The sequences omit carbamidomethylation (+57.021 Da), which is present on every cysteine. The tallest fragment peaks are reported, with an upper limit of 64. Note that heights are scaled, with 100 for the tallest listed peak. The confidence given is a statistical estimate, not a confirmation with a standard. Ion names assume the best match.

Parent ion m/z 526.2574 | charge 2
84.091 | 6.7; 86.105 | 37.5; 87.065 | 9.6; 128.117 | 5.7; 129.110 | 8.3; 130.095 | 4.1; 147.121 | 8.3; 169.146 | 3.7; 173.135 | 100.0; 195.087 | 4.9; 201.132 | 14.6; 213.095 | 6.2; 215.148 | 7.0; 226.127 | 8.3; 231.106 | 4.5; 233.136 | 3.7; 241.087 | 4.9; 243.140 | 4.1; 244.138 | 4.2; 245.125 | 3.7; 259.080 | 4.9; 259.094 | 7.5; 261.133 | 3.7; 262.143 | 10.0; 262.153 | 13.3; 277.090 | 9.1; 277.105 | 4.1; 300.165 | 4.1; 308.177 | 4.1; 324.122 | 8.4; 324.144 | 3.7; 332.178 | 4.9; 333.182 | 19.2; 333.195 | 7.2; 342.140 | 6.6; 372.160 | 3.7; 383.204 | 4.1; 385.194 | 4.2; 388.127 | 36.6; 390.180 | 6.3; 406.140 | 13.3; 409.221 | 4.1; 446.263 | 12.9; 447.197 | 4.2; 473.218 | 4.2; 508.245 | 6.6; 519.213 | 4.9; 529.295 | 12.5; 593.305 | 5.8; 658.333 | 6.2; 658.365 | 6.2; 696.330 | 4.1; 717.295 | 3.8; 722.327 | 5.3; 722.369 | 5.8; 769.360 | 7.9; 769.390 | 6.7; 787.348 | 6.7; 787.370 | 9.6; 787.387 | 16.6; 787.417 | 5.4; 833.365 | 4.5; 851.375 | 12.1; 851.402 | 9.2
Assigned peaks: 262.14 -> y2 +DK, 333.18 -> y3 +A, 446.26 -> y4 +L, 593.31 -> y5 +M[Oxidation], 722.33 -> y6 +E, 851.38 -> y7 +E, 787.39 -> y7-CH4SO, 833.37 -> y7-H2O
Putative peptide: SLEEM[Oxidation]LADK
Confidence: 90%
Elemental formula: C43H74N10O18S | Calculated mass: 1050.4903 Da | Mass error: +9.4 ppm | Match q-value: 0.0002 | Precursor neutral mass: 1050.500 Da | Stretches of unproven order: S1-L2, D8-K9

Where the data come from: The sample: organism: Helicobacter pylori. The protease here was trypsin.